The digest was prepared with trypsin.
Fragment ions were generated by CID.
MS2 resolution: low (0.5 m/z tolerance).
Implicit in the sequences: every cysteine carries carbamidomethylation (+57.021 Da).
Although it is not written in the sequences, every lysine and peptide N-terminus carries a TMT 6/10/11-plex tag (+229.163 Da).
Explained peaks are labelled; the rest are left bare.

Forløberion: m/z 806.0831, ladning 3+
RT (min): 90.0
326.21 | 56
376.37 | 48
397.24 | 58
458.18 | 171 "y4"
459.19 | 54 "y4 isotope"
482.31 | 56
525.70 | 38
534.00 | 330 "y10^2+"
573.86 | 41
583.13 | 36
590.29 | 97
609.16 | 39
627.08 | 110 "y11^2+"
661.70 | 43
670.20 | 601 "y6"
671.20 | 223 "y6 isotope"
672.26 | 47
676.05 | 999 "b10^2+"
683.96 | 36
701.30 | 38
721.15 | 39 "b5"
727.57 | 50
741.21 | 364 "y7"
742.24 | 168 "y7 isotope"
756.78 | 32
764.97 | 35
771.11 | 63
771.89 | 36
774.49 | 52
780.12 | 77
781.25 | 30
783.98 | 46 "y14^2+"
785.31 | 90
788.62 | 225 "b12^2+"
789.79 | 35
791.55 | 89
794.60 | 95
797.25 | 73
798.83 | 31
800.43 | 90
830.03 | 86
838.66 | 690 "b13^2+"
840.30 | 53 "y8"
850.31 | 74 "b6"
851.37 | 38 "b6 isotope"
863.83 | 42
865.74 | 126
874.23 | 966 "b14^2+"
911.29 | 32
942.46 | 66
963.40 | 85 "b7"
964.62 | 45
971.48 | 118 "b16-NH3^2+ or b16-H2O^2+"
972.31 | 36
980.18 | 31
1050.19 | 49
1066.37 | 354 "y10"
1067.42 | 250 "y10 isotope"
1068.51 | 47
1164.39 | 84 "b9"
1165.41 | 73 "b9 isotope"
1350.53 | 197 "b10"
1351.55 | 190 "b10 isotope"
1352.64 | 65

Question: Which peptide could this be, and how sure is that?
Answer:
1. ASGYLELSNWPEVAPDPSVR [near certain]

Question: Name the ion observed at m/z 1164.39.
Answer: m/z 1164.39 is identified as b9, representing the first 9 residues (ASGYLELSN), charge 1+.

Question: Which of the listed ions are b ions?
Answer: b5, b6, b7, b9, b10, b12, b13 and b14.

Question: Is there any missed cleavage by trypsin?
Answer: It has none.